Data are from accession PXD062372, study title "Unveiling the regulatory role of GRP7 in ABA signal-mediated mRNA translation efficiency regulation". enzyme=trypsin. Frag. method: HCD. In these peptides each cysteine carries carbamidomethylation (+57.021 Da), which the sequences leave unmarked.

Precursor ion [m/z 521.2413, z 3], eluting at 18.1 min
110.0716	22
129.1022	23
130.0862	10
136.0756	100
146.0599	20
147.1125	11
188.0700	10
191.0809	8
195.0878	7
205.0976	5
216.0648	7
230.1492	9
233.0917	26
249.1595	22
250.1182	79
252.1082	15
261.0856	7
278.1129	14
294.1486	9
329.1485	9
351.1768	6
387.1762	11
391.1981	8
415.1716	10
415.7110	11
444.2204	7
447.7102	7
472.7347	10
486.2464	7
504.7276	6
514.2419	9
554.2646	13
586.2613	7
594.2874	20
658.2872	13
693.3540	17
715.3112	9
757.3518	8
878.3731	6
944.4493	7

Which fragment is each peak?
{"imm(Y)": 136.0756, "a2": 250.1182, "y1-H2O": 129.1022, "imm(H)": 110.0716, "y5-CH4SO": 594.2874, "y6-CH4SO": 693.3540, "internal GGH": 252.1082, "b2": 278.1129, "y5": 658.2872, "b4": 554.2646, "y1": 147.1125, "y7-CH4SO^2": 415.7110, "y1-NH3": 130.0862, "y9-CH4SO^2": 472.7347, "internal YGGH": 415.1716, "y2": 294.1486, "y2-CH4SO": 230.1492, "y6": 757.3518, "b3": 391.1981, "y10^2": 586.2613, "y7^2": 447.7102, "internal GH": 195.0878, "b2-NH3": 261.0856, "y9^2": 504.7276, "internal GGHV": 351.1768}

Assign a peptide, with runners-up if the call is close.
{"NYIYGGHVSNYM[Oxidation]K": "99%"}

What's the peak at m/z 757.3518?
Identity of m/z 757.3518: y6 - the last 6 residues (VSNYMK), charge 1+.

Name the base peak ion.
Ion: imm(Y). m/z: 136.0756. Corresponds to the immonium ion of tyrosine.

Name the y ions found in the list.
y1, y2, y5, y6, y7, y9 and y10.

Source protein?
Large ribosomal subunit protein uL18z (RPL5A, Q8LBI1), residues 196 to 208; the same sequence is also encoded elsewhere (other genes: 6).